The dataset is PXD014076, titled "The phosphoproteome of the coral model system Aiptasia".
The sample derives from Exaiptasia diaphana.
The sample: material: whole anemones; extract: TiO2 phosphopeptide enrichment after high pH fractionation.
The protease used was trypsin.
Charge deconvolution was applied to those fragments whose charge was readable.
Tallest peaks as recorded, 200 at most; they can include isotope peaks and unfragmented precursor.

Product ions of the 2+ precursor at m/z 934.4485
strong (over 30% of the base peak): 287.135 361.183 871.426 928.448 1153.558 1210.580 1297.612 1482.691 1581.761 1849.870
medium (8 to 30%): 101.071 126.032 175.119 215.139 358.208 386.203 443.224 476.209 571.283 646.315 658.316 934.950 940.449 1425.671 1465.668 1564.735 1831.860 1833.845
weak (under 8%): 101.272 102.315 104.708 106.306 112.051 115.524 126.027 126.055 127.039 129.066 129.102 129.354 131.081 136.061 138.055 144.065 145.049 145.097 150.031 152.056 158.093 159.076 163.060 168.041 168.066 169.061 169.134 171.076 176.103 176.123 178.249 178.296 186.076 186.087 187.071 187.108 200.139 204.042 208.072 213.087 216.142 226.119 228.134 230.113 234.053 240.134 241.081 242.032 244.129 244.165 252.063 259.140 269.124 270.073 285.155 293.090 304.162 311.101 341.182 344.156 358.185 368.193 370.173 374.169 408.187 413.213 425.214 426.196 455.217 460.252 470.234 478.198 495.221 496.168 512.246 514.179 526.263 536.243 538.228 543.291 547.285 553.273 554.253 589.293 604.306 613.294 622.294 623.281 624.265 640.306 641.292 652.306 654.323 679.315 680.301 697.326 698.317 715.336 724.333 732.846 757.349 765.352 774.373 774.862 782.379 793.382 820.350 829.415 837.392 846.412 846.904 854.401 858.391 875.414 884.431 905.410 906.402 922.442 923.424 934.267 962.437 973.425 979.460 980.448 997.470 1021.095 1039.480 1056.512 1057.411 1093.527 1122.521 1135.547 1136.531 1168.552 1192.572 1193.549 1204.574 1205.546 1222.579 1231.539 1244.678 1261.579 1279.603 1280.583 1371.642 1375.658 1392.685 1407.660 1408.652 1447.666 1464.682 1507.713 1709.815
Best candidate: TGQVGQSGPQGPQGLDGER [99%]
Mods: none
Error: +0.2 ppm
Share of listed intensity explained: 80%
Bond coverage: 17 of 18
Protein's organism: Exaiptasia diaphana
Precursor neutral mass: 1866.882 Da
Fragment matches:
  101.07 imm. Q
  131.08 a2
  158.09 y1-NH3
  159.08 b2
  169.06 GE-H2O internal
  175.12 y1
  176.12 y1 isotope
  186.09 GQ internal
  187.07 GE internal
  200.14 QV-CO internal
  226.12 PQ internal
  228.13 QV internal
  259.14 a3
  269.12 b3-H2O
  285.16 GQV internal
  287.14 b3
  304.16 y2
  344.16 y3-NH3
  358.21 a4
  361.18 y3
  368.19 b4-H2O
  370.17 QSGP internal
  386.20 b4
  413.21 QVGQ internal
  425.21 b5-H2O
  426.20 b5-NH3
  443.22 b5
  476.21 y4
  543.29 a6
  553.27 b6-H2O
  554.25 b6-NH3
  571.28 b6
  589.29 y5
  640.31 b7-H2O
  641.29 b7-NH3
  646.32 y6
  658.32 b7
  697.33 b8-H2O
  698.32 b8-NH3
  715.34 b8
  732.85 y15-H2O 2+
  757.35 y7-NH3
  774.37 y7
  782.38 y16-H2O 2+
  846.41 y17-H2O 2+
  846.90 y17-NH3 2+
  854.40 y8-NH3
  871.43 y8
  875.41 y18-NH3 2+
  922.44 b10-H2O
  923.42 b10-NH3
  928.45 y9
  940.45 b10
  979.46 b11-H2O
  980.45 b11-NH3
  997.47 b11
  1039.48 y10-NH3
  1056.51 y10
  1135.55 y11-H2O
  1136.53 y11-NH3
  1153.56 y11
  1192.57 y12-H2O
  1193.55 y12-NH3
  1204.57 b13-H2O
  1205.55 b13-NH3
  1210.58 y12
  1222.58 b13
  1279.60 b14
  1280.58 y13-NH3
  1297.61 y13
  1375.66 b15-NH3
  1392.69 b15
  1407.66 y14-H2O
  1408.65 y14-NH3
  1425.67 y14
  1464.68 y15-H2O
  1465.67 y15-NH3
  1482.69 y15
  1507.71 b16
  1564.74 b17
  1581.76 y16
  1709.82 y17